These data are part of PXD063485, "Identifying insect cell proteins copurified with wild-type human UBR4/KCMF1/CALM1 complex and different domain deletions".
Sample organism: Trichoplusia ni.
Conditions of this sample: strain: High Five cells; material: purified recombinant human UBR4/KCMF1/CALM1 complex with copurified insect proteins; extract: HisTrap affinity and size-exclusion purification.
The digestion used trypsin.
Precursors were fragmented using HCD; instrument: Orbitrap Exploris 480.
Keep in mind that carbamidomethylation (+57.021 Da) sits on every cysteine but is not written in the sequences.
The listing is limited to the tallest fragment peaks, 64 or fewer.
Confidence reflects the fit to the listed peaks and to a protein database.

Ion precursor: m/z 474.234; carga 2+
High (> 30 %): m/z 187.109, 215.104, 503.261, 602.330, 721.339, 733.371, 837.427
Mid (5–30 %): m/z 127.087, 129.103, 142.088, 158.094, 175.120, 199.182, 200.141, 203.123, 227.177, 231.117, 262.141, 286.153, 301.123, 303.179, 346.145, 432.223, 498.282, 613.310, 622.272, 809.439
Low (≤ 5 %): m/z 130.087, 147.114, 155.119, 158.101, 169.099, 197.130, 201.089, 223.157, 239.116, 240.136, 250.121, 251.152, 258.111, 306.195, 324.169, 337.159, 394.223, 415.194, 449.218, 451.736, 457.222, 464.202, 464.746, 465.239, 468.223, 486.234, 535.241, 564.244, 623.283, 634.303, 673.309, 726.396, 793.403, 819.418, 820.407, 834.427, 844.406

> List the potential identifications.
DVMVAEGAR, probability 99%

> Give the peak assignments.
175.12 = y1, 303.18 = y3, 432.22 = y4, 503.26 = y5, 602.33 = y6, 733.37 = y7, 215.10 = b2, 346.15 = b3, 158.09 = y1-NH3, 286.15 = y3-NH3, 415.19 = y4-NH3, 486.23 = y5-NH3, 187.11 = a2, 201.09 = internal AE, 203.12 = internal VM-CO, 231.12 = internal VM, 258.11 = internal AEG

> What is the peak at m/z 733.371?
The peak at m/z 733.371 is assigned to y7, which represents the last 7 residues (MVAEGAR), charge 1+.